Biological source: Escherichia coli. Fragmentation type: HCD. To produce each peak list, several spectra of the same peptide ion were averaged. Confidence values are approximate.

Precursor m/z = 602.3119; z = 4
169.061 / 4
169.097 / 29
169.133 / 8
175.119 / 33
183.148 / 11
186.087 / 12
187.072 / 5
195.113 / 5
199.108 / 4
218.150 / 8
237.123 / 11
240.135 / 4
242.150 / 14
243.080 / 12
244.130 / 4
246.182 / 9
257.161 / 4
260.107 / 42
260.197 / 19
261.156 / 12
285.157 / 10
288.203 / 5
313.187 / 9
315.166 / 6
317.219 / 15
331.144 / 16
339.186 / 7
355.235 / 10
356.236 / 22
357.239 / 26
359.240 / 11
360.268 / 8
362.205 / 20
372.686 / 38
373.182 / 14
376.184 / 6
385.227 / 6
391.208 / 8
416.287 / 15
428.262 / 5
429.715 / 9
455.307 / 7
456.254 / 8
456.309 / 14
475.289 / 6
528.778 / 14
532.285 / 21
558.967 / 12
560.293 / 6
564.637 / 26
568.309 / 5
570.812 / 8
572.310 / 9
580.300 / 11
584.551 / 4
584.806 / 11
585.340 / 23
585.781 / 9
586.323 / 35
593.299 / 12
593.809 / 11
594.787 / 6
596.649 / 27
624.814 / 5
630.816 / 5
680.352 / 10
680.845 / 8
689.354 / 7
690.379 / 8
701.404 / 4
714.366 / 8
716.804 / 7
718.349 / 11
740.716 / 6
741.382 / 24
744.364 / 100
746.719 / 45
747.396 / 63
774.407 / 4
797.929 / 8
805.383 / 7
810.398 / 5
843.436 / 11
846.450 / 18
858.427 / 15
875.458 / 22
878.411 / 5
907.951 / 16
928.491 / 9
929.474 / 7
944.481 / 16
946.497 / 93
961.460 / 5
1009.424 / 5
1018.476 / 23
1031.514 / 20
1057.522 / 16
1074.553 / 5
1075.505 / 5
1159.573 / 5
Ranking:
#1 APPPTKPVETQTQSTVPN[Deamidated]KNDR (confidence 95%)
PTMs: deamidation on N18
Elemental formula: C102H168N30O37
Bonds covered: 12 of 21
Annotation: 744.364 -> y6, 746.719 -> y20^3, 372.686 -> y6^2, 175.119 -> y1, 169.097 -> b2, 532.285 -> y4, 1031.514 -> y9, 907.951 -> y16^2, 944.481 -> y8, 373.182 -> y6^2 iso1, 843.436 -> y7, 584.806 -> y21^4 iso1, 714.366 -> y19^3, 929.474 -> b18-NH3^2, 560.293 -> y20^4, 1159.573 -> y10, 630.816 -> y11^2, 584.551 -> y21^4